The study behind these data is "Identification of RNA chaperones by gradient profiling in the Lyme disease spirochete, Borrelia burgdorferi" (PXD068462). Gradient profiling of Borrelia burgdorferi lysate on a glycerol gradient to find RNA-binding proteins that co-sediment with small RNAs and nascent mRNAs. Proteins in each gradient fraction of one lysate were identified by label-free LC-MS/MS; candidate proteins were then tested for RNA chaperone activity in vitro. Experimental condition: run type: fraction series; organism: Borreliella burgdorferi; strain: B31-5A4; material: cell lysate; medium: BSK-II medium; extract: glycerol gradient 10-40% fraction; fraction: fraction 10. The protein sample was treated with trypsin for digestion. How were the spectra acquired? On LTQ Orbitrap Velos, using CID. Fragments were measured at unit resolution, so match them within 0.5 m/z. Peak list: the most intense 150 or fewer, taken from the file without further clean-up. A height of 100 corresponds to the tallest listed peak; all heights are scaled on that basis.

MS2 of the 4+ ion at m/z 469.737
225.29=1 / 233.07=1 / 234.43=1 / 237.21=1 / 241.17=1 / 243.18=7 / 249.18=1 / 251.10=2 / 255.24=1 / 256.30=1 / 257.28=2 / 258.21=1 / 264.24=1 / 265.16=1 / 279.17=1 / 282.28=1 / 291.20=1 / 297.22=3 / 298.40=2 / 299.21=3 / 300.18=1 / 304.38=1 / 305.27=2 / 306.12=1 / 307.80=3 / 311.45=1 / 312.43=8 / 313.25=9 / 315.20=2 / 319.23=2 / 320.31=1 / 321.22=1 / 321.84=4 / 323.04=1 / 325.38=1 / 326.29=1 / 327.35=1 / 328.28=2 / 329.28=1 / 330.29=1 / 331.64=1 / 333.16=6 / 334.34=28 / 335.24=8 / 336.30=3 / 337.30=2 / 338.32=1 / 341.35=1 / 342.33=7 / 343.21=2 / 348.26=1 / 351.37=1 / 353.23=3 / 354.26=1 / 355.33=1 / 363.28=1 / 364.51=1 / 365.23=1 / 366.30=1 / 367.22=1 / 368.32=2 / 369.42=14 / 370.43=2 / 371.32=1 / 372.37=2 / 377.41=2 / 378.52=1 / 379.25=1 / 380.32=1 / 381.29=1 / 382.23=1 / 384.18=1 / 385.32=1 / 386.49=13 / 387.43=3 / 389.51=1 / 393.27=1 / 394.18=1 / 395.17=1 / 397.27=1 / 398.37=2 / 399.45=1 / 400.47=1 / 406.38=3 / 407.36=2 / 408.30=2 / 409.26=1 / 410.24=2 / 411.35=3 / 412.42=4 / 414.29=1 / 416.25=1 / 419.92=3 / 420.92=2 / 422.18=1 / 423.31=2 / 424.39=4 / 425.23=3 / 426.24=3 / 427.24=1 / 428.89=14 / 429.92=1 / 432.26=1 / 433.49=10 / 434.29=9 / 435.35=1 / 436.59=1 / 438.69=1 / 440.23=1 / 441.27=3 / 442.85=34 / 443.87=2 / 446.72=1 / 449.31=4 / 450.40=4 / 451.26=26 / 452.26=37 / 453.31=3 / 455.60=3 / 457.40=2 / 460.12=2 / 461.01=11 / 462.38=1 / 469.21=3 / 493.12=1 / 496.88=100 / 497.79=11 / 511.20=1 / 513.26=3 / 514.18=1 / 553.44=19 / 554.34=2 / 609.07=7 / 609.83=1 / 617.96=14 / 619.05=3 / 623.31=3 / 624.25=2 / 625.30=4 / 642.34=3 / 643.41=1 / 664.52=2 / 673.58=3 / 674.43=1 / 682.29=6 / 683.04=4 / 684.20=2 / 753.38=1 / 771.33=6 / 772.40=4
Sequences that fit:
- DGRAIEELGYYHPVEK: 85%
Molecular formula: C84H126N22O27
Matched intensity: 34%
Residues the ladder does not order: D1-I5, G9-K16
Explained peaks: 496.88 (y8(2+)); 442.85 (b8(2+)); 553.44 (y9(2+)); 617.96 (y10(2+)); 369.42 (y9(3+)); 386.49 (b7(2+)); 771.33 (b7); 513.26 (b5); 642.34 (b6); 643.41 (b6+i); 514.18 (b5+i)